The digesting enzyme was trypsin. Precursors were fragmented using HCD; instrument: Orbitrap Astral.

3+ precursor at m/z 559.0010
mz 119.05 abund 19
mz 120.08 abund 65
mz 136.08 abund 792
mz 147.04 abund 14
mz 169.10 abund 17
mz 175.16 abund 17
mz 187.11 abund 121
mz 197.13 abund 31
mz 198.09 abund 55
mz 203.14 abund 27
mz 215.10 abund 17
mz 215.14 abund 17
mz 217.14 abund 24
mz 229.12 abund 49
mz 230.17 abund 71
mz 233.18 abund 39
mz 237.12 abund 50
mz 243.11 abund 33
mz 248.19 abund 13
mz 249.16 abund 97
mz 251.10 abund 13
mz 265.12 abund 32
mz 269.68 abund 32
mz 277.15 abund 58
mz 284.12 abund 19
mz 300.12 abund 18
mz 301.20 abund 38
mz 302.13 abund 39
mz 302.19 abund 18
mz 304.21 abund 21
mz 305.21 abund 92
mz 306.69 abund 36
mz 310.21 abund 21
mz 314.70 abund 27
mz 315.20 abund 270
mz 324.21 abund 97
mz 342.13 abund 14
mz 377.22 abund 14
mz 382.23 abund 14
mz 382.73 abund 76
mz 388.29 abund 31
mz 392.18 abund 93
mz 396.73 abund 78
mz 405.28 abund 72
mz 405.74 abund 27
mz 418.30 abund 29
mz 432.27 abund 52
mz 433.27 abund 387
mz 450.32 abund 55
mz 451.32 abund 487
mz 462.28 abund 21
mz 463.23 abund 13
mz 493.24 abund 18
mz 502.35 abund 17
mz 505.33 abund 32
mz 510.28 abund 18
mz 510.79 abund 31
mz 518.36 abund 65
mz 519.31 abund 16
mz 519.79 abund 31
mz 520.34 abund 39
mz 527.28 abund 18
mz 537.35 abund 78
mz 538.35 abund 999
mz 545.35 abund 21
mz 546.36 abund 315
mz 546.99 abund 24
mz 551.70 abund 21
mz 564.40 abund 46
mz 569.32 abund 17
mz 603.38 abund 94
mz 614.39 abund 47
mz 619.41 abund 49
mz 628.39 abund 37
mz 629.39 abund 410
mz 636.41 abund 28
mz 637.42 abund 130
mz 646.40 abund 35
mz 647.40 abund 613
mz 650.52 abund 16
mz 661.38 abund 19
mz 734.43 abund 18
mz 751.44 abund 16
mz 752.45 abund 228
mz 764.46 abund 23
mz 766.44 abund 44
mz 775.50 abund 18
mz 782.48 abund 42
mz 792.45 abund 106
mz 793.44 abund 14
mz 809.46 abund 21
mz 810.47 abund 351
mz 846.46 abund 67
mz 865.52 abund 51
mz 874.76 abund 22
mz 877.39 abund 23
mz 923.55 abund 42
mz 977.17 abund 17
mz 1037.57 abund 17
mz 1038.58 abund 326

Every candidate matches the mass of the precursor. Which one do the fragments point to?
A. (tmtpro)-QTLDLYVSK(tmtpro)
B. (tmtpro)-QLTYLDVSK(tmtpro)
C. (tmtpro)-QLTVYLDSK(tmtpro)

The peptide is (tmtpro)-QLTYLDVSK(tmtpro) (B).

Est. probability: 99%
Peak identities:
Y immonium: 136.08
internal VS-H2O: 169.10
internal VS: 187.11
internal LT-H2O: 197.13
internal DV: 215.10
internal LT: 215.14
internal LD: 229.12
internal TY-CO: 237.12
internal YL-CO: 249.16
internal TY: 265.12
y2^2: 269.68
internal YL: 277.15
internal DVS-H2O: 284.12
internal DVS: 302.13
whole tag: 305.21
y3-H2O^2: 310.21
y7^3: 377.22
internal YLD: 392.18
a1: 405.28
b1: 433.27
y1: 451.32
a2: 518.36
y2-H2O: 520.34
y2: 538.35
b2: 546.36
a3: 619.41
b3-H2O: 629.39
y3: 637.42
b3: 647.40
y4-H2O: 734.43
y4: 752.45
b4-H2O: 792.45
b4-NH3: 793.44
b4: 810.47
y5: 865.52
b5: 923.55
b6: 1038.58